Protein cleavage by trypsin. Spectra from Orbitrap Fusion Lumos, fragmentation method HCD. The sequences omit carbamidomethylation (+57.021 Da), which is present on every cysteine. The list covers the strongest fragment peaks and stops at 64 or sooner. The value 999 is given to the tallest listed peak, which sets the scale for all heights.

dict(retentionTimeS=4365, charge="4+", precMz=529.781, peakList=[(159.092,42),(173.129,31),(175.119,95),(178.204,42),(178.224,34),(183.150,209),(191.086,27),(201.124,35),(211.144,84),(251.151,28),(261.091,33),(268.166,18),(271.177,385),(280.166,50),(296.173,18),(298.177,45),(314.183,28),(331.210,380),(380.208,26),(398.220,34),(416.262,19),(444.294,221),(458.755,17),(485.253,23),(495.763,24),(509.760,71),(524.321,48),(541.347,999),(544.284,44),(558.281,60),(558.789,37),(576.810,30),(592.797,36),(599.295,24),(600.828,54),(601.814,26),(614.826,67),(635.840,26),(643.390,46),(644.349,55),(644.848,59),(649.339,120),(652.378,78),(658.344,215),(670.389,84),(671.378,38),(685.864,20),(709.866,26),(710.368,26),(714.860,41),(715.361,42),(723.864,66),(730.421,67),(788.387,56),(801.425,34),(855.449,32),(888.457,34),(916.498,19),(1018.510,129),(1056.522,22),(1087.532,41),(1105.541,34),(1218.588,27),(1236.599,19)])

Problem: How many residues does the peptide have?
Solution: Residues: 19.

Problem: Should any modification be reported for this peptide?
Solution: None to report.

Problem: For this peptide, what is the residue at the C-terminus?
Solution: That is arginine (R).

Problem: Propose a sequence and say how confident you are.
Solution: VTFHNKGAYPLSMEPIGVR
Match confidence: almost certain

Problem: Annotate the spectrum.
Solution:
- y1, 175.119
- y3, 331.210
- y4, 444.294
- y5, 541.347
- y5++, 271.177
- y6, 670.389
- y7, 801.425
- y8, 888.457
- b2, 201.124
- b4, 485.253
- b5, 599.295
- b8, 855.449
- b9, 1018.510
- b9++, 509.760
- b10++, 558.281
- b11++, 614.826
- b12++, 658.344
- b13++, 723.864
- b14++, 788.387
- y3-NH3, 314.183
- y5-NH3, 524.321
- y6-H2O, 652.378
- b6-NH3, 710.368
- b12-H2O++, 649.339
- b13-H2O++, 714.860
- a2, 173.129
- internal-PL-CO, 183.150
- internal-PL, 211.144
- internal-ME, 261.091
- internal-PIG, 268.166
- internal-PLS-H2O, 280.166
- internal-PLS, 298.177
- b13-H2O++ iso1, 715.361

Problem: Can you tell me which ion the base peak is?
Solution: m/z 541.347: y5, the last 5 residues (PIGVR), charge 1+.

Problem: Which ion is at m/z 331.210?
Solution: The signal at m/z 331.210 is annotated y3: the last 3 residues (GVR), charge 1+.